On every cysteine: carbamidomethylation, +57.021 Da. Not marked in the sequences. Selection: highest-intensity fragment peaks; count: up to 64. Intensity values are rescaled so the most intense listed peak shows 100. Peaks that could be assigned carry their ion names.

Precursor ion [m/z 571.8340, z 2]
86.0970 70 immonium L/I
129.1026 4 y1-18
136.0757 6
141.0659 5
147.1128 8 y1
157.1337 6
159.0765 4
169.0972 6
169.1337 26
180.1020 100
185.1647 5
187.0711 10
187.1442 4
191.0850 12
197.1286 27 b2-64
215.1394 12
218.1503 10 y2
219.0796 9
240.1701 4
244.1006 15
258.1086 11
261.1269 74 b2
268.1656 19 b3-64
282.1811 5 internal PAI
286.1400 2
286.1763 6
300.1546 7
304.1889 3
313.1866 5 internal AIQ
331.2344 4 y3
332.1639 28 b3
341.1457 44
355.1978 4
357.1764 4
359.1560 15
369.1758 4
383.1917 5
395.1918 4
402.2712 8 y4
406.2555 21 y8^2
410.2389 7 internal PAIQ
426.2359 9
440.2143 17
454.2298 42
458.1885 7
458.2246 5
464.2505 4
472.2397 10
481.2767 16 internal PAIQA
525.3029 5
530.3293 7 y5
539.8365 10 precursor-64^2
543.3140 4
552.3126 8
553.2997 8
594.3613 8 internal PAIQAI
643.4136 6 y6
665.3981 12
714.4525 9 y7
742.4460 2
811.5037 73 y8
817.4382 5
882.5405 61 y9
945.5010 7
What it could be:
1. LM(+15.99)APAIQAIAK	0.99
Theoretical neutral mass: 1141.6529 Da | Error: +0.5 ppm | Explained intensity: 50% | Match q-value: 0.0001 | Protein: Thioredoxin-like protein slr1139 (slr1139, P73263) | Taxon: Synechocystis sp. | Neutral mass: 1141.653 Da | Order not fixed by the main ion series: L1-M2

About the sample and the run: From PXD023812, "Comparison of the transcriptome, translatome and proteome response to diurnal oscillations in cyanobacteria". Organism of origin: Synechocystis sp. PCC 6803 substr. GT-I. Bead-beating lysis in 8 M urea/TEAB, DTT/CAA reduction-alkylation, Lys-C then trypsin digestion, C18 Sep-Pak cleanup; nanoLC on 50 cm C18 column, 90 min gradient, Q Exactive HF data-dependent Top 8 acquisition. Protease: trypsin. Spectra from Q Exactive HF, fragmentation method HCD.